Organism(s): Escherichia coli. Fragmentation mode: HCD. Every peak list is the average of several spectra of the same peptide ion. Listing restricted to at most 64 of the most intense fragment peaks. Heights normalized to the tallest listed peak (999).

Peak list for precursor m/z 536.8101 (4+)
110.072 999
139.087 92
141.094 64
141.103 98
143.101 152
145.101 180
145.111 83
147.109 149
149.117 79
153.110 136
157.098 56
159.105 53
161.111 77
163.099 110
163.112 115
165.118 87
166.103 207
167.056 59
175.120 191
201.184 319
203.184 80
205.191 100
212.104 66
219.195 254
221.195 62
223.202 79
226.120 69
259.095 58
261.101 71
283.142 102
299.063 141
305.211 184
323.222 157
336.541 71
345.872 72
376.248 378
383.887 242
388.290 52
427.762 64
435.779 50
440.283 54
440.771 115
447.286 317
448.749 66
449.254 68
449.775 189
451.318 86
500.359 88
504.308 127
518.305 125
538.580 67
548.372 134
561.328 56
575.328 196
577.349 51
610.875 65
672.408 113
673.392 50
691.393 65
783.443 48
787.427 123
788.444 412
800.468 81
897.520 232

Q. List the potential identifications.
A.
1. (itraq8)-AAPEGGHK(itraq8)PNALFAR (0.99)

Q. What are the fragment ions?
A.
- 175.120: y1+
- 577.349: y5+
- 691.393: y6+
- 788.444: y7+
- 610.875: y8++
- 376.248: b1+
- 447.286: b2+
- 673.392: b4+
- 787.427: b6+
- 283.142: internal-PNA
- 110.072: imm(H)
- 305.211: tag ion

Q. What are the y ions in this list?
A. y1, y5, y6, y7 and y8.

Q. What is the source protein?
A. Multidrug resistance protein MdtF (mdtF, P37637), residues 499 to 513.

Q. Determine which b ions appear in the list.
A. b1, b2, b4 and b6.

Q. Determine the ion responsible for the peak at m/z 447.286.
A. The signal at m/z 447.286 corresponds to b2+, namely the first 2 residues (AA), charge 1+.